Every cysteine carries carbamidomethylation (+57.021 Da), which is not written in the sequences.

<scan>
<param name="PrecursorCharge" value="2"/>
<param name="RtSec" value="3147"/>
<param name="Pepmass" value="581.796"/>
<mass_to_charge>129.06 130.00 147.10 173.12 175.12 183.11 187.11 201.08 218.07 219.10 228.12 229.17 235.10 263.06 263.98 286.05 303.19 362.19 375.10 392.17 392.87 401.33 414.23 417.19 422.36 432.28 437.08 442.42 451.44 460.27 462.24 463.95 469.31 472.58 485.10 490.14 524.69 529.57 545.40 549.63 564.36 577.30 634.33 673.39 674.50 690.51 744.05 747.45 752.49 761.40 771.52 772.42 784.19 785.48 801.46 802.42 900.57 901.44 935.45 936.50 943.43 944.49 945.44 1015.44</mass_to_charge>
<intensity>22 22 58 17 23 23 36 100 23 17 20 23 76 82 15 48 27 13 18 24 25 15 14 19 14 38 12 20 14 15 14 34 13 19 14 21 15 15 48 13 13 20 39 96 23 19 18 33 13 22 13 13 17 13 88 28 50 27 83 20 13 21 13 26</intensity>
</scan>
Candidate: DFVQQLEQR, 99%
Share of listed intensity explained: 38%
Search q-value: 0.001
Measured neutral mass: 1161.577 Da
Residues whose order the peaks leave open: D1-F2
Peak labels: 175.12 = y1, 303.19 = y2, 432.28 = y3, 545.40 = y4, 673.39 = y5, 801.46 = y6, 401.33 = y6(2+), 900.57 = y7, 263.06 = b2, 362.19 = b3, 490.14 = b4, 414.23 = y3-H2O, 235.10 = a2, 462.24 = a4, 674.50 = y5 13C, 802.42 = y6 13C, 901.44 = y7 13C

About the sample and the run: Cleaved with trypsin. The instrument was Orbitrap Fusion, and the fragmentation method was HCD. Fragment tolerance: 0.5 m/z.